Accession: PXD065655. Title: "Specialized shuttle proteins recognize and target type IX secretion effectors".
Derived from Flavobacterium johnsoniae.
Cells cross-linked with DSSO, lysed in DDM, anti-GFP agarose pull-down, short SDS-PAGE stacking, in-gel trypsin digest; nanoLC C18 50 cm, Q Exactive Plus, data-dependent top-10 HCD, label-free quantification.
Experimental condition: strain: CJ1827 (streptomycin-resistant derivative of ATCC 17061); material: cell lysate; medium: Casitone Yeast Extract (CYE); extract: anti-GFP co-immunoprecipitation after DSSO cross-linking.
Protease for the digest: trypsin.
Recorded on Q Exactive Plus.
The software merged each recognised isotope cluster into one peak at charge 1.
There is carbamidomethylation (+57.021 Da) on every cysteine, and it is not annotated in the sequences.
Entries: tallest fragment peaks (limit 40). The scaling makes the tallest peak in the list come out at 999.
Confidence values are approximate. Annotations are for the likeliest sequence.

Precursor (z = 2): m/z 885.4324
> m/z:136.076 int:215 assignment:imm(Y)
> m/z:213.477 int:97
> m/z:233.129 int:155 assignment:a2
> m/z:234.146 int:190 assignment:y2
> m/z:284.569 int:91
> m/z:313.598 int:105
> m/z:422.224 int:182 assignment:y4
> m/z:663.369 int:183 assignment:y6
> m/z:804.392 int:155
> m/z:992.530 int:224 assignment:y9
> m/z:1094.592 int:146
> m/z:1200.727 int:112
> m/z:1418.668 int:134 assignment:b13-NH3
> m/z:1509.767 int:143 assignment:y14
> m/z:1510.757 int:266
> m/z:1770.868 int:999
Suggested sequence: YPSTNNTTEVIQSTSK
Confidence: 90%
Molecular formula: C74H120N20O30; Error: +1.3 ppm; Share of listed intensity explained: 42%; Bond coverage: 5 of 15; Observed mass: 1768.850 Da; Residues the ladder does not order: Y1-P2, S3-T7, T8-V10, I11-Q12, S13-T14, S15-K16